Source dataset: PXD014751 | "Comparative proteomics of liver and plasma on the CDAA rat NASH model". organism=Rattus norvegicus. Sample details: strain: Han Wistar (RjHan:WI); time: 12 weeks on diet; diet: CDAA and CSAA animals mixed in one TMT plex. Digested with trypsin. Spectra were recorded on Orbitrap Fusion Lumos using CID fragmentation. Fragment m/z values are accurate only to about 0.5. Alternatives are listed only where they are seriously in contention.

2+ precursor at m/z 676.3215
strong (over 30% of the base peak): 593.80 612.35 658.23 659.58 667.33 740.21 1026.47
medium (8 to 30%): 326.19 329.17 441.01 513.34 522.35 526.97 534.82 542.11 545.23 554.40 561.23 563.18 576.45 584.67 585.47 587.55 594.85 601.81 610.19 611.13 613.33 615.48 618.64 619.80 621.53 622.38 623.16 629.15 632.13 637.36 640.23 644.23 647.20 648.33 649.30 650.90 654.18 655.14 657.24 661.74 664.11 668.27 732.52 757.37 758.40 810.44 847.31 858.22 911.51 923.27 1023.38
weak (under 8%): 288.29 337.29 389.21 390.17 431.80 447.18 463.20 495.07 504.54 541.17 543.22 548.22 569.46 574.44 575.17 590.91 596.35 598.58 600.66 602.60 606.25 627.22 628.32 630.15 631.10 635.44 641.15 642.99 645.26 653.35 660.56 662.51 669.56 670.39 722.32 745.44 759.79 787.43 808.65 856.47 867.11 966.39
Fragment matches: y2 at 326.19 | y3 at 441.01 | y4 at 542.11 | y6 at 740.21 | y8 at 966.39 | y9 at 1023.38 | b1 at 329.17 | b4 at 612.35 | b6 at 810.44 | b7 at 911.51 | b8 at 1026.47 | y6-H2O at 722.32 | parent-H2O²⁺ at 667.33 | y4+i at 543.22 | b4+i at 613.33
Sequence: [TMT6plex]-VGPEPTTDC[Carbamidomethyl]F (confidence 99%)
Molecular formula: C56[13C]4H91N12[15N]O20S | Calculated monoisotopic mass: 1350.6329 Da | Mass error: -3.3 ppm | Share of listed intensity explained: 32% | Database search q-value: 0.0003 | Organism: Rattus norvegicus | Neutral mass: 1350.628 Da | Specificity: one end was not made by the enzyme | Residues whose order the peaks leave open: P3-E4, P5-T6, C9-F10